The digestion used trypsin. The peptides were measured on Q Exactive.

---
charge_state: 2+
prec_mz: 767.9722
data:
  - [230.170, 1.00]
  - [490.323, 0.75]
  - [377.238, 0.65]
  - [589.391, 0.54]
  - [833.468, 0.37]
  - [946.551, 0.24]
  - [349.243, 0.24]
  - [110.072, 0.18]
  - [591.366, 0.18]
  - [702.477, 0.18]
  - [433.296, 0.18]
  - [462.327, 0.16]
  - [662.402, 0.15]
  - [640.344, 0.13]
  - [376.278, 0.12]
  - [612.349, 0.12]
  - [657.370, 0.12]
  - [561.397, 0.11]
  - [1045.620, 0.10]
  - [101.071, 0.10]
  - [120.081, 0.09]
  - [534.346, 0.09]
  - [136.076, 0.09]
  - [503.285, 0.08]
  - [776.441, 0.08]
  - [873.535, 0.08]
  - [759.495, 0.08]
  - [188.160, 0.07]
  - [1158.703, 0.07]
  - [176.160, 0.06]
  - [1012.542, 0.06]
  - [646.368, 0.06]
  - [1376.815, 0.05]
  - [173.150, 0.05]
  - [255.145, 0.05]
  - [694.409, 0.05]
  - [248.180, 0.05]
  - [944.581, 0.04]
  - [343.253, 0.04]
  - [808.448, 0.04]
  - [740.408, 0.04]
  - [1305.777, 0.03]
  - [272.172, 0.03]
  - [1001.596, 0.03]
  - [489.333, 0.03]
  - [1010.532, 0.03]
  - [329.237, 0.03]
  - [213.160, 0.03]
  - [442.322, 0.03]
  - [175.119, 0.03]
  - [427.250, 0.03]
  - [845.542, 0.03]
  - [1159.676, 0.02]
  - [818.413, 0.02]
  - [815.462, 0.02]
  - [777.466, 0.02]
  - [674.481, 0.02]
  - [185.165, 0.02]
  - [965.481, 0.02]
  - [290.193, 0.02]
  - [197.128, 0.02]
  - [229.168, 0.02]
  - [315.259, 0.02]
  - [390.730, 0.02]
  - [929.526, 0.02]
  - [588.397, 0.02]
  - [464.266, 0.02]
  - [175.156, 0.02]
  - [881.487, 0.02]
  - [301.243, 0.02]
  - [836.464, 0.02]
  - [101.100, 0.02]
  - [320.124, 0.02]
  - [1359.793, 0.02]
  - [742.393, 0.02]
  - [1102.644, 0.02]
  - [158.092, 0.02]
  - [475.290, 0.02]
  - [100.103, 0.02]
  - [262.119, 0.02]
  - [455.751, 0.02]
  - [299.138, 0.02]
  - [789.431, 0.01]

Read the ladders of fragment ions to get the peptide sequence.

At charge 2+, a precursor m/z of 767.9722 gives a neutral mass of 1533.930 Da.

y ions, from the C-terminus, starting at water plus a proton (19.018):
y1 376.278: +357.260 = K(+229.16)
y2 433.296: +57.018 = G
y3 534.346: +101.050 = T
y4 591.366: +57.020 = G
y5 662.402: +71.036 = A
y6 776.441: +114.039 = N
y7 833.468: +57.027 = G
y8 946.551: +113.083 = L/I
y9 1045.620: +99.069 = V
y10 1158.703: +113.083 = L/I
End of the y ladder to MH+: 376.23 = F with the terminal +229.16

We read the b series from the N-terminus, starting from a proton (1.007):
b1 377.238: +376.231 = F with the terminal +229.16
b2 490.323: +113.085 = L/I
b3 589.391: +99.068 = V
b4 702.477: +113.086 = L/I
b5 759.495: +57.018 = G
b6 873.535: +114.040 = N
b7 944.581: +71.046 = A
b8 1001.596: +57.015 = G
b9 1102.644: +101.048 = T
b10 1159.676: +57.032 = G
MH+ - H2O - last b ion: 357.25 = K(+229.16)

The matched peptide is (+229.16)-FLVIGNAGTGK(+229.16), calculated mass 1533.928 Da. The masses do not tell L from I, so that choice is not read from the ladders.

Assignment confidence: near certain, 99%
Annotation: 120.081 = F immonium, 185.165 = int LV-CO, 213.160 = int LV, 230.170 = whole tag, 349.243 = a1, 376.278 = y1, 377.238 = b1, 433.296 = y2, 462.327 = a2, 490.323 = b2, 534.346 = y3, 561.397 = a3, 589.391 = b3, 591.366 = y4, 662.402 = y5, 674.481 = a4, 702.477 = b4, 759.495 = b5, 776.441 = y6, 815.462 = y7-H2O, 833.468 = y7, 845.542 = a6, 873.535 = b6, 929.526 = y8-NH3, 944.581 = b7, 946.551 = y8, 1001.596 = b8, 1045.620 = y9, 1102.644 = b9, 1158.703 = y10, 1159.676 = b10